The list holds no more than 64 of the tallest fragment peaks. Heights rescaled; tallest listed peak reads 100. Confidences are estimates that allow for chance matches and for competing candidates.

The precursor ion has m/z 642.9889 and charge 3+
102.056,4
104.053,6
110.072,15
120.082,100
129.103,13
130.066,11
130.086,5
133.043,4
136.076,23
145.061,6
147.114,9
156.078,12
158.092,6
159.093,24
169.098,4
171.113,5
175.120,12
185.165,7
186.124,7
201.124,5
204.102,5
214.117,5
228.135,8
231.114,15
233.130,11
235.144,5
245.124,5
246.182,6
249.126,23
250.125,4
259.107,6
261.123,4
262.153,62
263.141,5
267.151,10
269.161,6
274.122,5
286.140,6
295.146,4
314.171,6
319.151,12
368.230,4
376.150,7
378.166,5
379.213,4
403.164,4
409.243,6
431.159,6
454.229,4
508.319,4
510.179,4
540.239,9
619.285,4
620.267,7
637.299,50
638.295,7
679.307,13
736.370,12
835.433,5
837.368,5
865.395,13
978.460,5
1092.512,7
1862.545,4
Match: KTGNYDWLNVVPYDSR, confident
Elemental formula: C87H127N23O27
Intensity explained: 47%
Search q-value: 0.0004
Measured neutral mass: 1925.945 Da
Residues whose order the peaks leave open: K1-D6, Y13-D14
Fragment assignments:
102.056,4 ?
104.053,6 ?
110.072,15 ?
120.082,100 ?
129.103,13 ?
130.066,11 ?
130.086,5 ?
133.043,4 ?
136.076,23 imm Y
145.061,6 ?
147.114,9 ?
156.078,12 ?
158.092,6 y1-NH3
159.093,24 imm W
169.098,4 ?
171.113,5 ?
175.120,12 y1
185.165,7 ?
186.124,7 NV-CO internal
201.124,5 ?
204.102,5 ?
214.117,5 NV internal
228.135,8 LN internal
231.114,15 ?
233.130,11 PY-CO internal
235.144,5 ?
245.124,5 y2-NH3
246.182,6 ?
249.126,23 ?
250.125,4 ?
259.107,6 ?
261.123,4 PY internal
262.153,62 y2
263.141,5 ?
267.151,10 ?
269.161,6 b3-H2O
274.122,5 ?
286.140,6 ?
295.146,4 ?
314.171,6 ?
319.151,12 y5²⁺
368.230,4 ?
376.150,7 PYD internal
378.166,5 ?
379.213,4 ?
403.164,4 ?
409.243,6 ?
431.159,6 ?
454.229,4 ?
508.319,4 ?
510.179,4 ?
540.239,9 y4
619.285,4 y5-H2O
620.267,7 y5-NH3
637.299,50 y5
638.295,7 ?
679.307,13 b6
736.370,12 y6
835.433,5 y7
837.368,5 ?
865.395,13 b7
978.460,5 b8
1092.512,7 b9
1862.545,4 ?

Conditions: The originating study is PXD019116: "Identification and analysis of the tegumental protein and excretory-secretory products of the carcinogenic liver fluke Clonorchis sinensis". Species in the dataset: Rattus norvegicus and Clonorchis sinensis. Sample details: time: adult stage. Digested with trypsin. Mass spectrometer: LTQ Orbitrap Elite.